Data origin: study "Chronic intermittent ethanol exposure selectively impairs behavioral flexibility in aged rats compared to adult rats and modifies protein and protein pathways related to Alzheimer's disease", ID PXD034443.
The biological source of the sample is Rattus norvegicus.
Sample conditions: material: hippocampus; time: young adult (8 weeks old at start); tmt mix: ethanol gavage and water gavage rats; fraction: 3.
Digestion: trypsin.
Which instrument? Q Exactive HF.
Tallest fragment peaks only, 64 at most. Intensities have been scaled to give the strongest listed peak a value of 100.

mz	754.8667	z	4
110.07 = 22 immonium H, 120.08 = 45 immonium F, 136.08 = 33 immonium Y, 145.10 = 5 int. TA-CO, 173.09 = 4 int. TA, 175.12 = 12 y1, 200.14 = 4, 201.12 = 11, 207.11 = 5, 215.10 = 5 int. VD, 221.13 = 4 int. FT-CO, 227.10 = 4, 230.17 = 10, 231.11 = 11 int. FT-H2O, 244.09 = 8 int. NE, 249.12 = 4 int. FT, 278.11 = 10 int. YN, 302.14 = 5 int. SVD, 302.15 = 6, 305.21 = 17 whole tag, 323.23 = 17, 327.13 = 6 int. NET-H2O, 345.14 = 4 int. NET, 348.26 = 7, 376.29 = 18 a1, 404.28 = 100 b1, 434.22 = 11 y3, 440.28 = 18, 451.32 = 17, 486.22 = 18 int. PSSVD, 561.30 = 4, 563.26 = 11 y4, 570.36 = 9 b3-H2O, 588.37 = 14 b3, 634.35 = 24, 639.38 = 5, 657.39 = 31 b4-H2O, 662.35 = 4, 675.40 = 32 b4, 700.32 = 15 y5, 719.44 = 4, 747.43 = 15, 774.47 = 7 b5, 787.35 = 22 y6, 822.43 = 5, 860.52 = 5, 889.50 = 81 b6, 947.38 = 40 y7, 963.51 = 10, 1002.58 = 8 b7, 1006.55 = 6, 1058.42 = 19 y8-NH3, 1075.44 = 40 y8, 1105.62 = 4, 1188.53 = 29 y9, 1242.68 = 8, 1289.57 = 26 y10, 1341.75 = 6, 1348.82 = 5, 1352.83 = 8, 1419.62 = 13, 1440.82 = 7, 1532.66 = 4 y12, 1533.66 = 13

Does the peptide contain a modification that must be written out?
Yes, record a TMTpro tag on the N-terminus, carbamidomethylation on C17 and carbamidomethylation on C21.

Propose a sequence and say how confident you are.
[+304.2071]-VPSSVDIFTAYNETLQC[+57.0215]SHEC[+57.0215]VR - 0.99